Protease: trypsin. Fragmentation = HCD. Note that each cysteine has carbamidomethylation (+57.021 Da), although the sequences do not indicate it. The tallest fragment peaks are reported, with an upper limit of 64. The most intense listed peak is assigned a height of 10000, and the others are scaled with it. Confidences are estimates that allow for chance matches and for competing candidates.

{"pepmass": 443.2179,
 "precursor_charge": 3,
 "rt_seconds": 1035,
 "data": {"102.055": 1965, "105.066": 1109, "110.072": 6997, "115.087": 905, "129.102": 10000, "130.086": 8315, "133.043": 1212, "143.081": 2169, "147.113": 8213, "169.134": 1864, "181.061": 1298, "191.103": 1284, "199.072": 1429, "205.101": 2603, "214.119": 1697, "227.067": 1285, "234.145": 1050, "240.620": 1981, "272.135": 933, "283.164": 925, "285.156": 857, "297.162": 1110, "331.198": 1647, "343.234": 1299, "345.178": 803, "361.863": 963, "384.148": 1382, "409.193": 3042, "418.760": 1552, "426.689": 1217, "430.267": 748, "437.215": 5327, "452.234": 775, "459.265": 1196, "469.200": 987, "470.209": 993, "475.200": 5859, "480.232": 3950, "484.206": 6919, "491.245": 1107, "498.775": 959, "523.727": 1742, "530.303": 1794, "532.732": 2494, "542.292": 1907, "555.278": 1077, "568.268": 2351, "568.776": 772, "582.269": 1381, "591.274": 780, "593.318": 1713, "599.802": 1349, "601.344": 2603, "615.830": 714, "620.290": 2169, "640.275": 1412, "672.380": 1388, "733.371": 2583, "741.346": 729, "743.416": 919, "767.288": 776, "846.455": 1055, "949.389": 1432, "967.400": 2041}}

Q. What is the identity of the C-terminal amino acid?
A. The residue is lysine (K).

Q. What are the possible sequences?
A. EDSCHRLSPVK
Confidence in the match: almost certain, 99%
Lower-ranked matches: none close

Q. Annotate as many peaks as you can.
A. a1 at 102.06, immonium H at 110.07, y1-H2O at 129.10, y1-NH3 at 130.09, immonium C(cam) at 133.04, y1 at 147.11, b2-H2O at 227.07, y3 at 343.23, y9^3 at 361.86, b6-H2O^2 at 384.15, y7^2 at 418.76, y4 at 430.27, p-H2O^3 at 437.22, b8-H2O^2 at 484.21, y8^2 at 498.78, b9-H2O^2 at 532.73, y9^2 at 542.29, b10-H2O^2 at 582.27, b10^2 at 591.27, y10^2 at 599.80, b6-H2O at 767.29, b8-H2O at 967.40